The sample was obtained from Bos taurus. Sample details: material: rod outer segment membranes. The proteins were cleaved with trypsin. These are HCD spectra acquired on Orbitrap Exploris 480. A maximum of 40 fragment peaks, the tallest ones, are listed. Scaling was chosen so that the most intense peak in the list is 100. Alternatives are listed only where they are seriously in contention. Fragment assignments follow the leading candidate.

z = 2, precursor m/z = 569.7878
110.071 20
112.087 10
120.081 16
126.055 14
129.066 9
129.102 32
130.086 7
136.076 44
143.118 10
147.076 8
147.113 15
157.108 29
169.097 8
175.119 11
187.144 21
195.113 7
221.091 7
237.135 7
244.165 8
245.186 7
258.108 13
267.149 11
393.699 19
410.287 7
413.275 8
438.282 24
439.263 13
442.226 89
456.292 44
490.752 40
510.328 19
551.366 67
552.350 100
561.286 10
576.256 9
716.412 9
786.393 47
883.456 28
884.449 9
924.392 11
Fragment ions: 175.119 -> y_1, 576.256 -> y_5, 786.393 -> y_7, 393.699 -> y_7^2, 442.226 -> y_8^2, 490.752 -> y_9^2, 157.108 -> y_1-H2O, 112.087 -> imm. R-NH3
ID: SAPPPLC(cam)PSGR (secure)
Modified residues: carbamidomethylation on C7
Bonds covered: 5 of 10
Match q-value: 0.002
Source protein: 5'-3' exonuclease PLD3 (PLD3, Q2KJJ8)